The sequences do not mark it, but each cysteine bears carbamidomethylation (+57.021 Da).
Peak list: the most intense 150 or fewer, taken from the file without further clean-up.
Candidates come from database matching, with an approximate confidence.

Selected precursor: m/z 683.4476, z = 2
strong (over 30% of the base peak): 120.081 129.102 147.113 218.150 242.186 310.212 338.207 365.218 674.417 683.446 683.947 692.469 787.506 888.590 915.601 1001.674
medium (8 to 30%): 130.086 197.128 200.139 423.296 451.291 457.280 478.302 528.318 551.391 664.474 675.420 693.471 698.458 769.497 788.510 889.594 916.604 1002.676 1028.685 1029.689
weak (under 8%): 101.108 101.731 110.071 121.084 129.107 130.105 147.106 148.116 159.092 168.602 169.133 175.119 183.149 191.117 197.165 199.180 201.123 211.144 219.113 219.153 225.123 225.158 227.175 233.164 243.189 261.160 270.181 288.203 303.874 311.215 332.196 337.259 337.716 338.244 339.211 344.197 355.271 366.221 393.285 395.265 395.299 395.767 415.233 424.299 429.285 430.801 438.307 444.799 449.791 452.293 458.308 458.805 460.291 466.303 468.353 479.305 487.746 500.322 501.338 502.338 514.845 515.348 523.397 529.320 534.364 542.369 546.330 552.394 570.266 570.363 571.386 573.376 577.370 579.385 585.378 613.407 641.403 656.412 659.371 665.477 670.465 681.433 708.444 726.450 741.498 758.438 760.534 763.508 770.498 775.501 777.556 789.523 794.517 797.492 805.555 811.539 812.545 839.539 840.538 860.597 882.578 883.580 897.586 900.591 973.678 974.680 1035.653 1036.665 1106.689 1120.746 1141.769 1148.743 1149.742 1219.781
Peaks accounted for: 147.113 y1 +K, 218.150 y2 +A, 365.218 y3 +F, 478.302 y4 +I, 577.370 y5 +V, 674.417 y6 +P, 337.716 y6 2+, 787.506 y7 +L, 915.601 y8 +K, 458.308 y8 2+, 1028.685 y9 +L, 514.845 y9 2+, 1141.769 y10 +I, 571.386 y10 2+, 225.123 b2 +[Gln->pyro-Glu]-QL, 338.207 b3 +I, 451.291 b4 +L, 579.385 b5 +K, 692.469 b6 +L, 789.523 b7 +P, 395.265 b7 2+, 888.590 b8 +V, 444.799 b8 2+, 1001.674 b9 +I, 501.338 b9 2+, 1148.743 b10 +F, 1219.781 b11 +A, 129.102 y1-H2O, 130.086 y1-NH3, 200.139 y2-H2O, 201.123 y2-NH3, 460.291 y4-H2O, 449.791 y8-NH3 2+, 197.128 a2, 310.212 a3, 423.296 a4, 551.391 a5, 664.474 a6, 860.597 a8, 973.678 a9, 1120.746 a10, 683.446 precursor 2+, 183.149 internal-LP-CO, 191.117 internal-FA-CO, 199.180 internal-LI-CO, 211.144 internal-LP, 219.113 internal-FA, 227.175 internal-LI, 233.164 internal-IF-CO, 242.186 internal-LK, 261.160 internal-IF, 332.196 internal-IFA, 355.271 internal-ILK, 438.307 internal-KLPV, 457.280 internal-PVIF, 468.353 internal-LILK, 528.318 internal-PVIFA, 101.108 immonium K, 120.081 immonium F, 121.084 immonium F isotope, 130.105 y1-H2O isotope, 148.116 y1 isotope, 219.153 y2 isotope, 243.189 internal-LK isotope, 311.215 a3 isotope, 339.211 b3 isotope, 366.221 y3 isotope, 395.767 b7 2+ isotope, 424.299 a4 isotope, 452.293 b4 isotope, 458.805 y8 2+ isotope, 479.305 y4 isotope, 515.348 y9 2+ isotope, 529.320 internal-PVIFA isotope, 552.394 a5 isotope, 665.477 a6 isotope, 675.420 y6 isotope, 683.947 precursor 2+ isotope, 693.471 b6 isotope, 788.510 y7 isotope, 889.594 b8 isotope, 916.604 y8 isotope, 974.680 a9 isotope, 1002.676 b9 isotope, 1029.689 y9 isotope, 1149.742 b10 isotope
Best candidate: [Gln->pyro-Glu]-QLILKLPVIFAK (prob. 0.99)
Mods: cyclisation to pyroglutamate on the N-terminus
Mass error: +0.8 ppm
Share of listed intensity explained: 90%
Bonds covered: 10 of 11
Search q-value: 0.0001
Protein's organism: Homo sapiens
Precursor neutral mass: 1364.881 Da

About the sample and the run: The sample material stems from Homo sapiens. The sample: material: right atrium biopsy; clinical group: mitral valve regurgitation; fraction: 7. The sample was digested using trypsin. Measured on Q Exactive (HCD).